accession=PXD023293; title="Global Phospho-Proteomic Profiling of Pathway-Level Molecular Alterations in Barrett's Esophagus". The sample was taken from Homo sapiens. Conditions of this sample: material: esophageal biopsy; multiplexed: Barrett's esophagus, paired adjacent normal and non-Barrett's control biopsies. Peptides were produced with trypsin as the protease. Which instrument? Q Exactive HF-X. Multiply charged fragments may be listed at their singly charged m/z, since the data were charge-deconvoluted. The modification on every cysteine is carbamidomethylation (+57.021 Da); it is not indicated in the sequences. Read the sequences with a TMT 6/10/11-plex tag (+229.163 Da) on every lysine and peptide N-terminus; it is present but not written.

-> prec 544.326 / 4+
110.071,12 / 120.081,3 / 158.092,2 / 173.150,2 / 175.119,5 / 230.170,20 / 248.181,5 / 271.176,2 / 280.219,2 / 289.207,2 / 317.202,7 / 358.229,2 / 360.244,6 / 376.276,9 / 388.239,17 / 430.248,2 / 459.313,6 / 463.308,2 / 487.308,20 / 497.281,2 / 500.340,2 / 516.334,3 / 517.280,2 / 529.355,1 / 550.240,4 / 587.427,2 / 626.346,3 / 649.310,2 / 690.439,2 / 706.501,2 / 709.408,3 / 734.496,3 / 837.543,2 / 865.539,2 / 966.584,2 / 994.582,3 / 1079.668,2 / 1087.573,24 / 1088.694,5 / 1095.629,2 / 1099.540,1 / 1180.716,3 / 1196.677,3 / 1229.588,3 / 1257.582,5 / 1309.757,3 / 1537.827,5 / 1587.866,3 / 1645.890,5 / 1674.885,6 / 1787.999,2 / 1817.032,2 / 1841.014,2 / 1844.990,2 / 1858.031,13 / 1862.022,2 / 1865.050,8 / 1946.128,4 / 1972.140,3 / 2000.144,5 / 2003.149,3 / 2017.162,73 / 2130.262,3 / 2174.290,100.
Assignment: KFMETTMNKK
Conf.: 0.90
Could also be: nothing close
Modifications: only the fixed ones
Formula: C86[13C]16H172N18[15N]4O24S2
Theoretical neutral mass: 2173.2774 Da
Intensity explained: 36%
Backbone bonds with an ion: 7 of 9
Source protein: Guanylate-binding protein 6 (GBP6, Q6ZN66)
Residues: 382-391
Species: Homo sapiens
Precursor neutral mass: 2173.275 Da
Labelled peaks:
110.071,12 = none / 120.081,3 = imm(F) / 158.092,2 = none / 173.150,2 = none / 175.119,5 = none / 230.170,20 = cleaved tag / 248.181,5 = none / 271.176,2 = none / 280.219,2 = none / 289.207,2 = none / 317.202,7 = none / 358.229,2 = none / 360.244,6 = none / 376.276,9 = y1 / 388.239,17 = none / 430.248,2 = none / 459.313,6 = none / 463.308,2 = none / 487.308,20 = none / 497.281,2 = none / 500.340,2 = none / 516.334,3 = none / 517.280,2 = none / 529.355,1 = none / 550.240,4 = none / 587.427,2 = b1 / 626.346,3 = none / 649.310,2 = none / 690.439,2 = none / 706.501,2 = a2 / 709.408,3 = none / 734.496,3 = b2 / 837.543,2 = a3 / 865.539,2 = b3 / 966.584,2 = a4 / 994.582,3 = b4 / 1079.668,2 = y5 / 1087.573,24 = none / 1088.694,5 = none / 1095.629,2 = b5 / 1099.540,1 = none / 1180.716,3 = y6 / 1196.677,3 = b6 / 1229.588,3 = none / 1257.582,5 = none / 1309.757,3 = y7 / 1537.827,5 = none / 1587.866,3 = y9 / 1645.890,5 = none / 1674.885,6 = none / 1787.999,2 = none / 1817.032,2 = none / 1841.014,2 = none / 1844.990,2 = none / 1858.031,13 = none / 1862.022,2 = none / 1865.050,8 = none / 1946.128,4 = none / 1972.140,3 = none / 2000.144,5 = none / 2003.149,3 = none / 2017.162,73 = none / 2130.262,3 = none / 2174.290,100 = prec.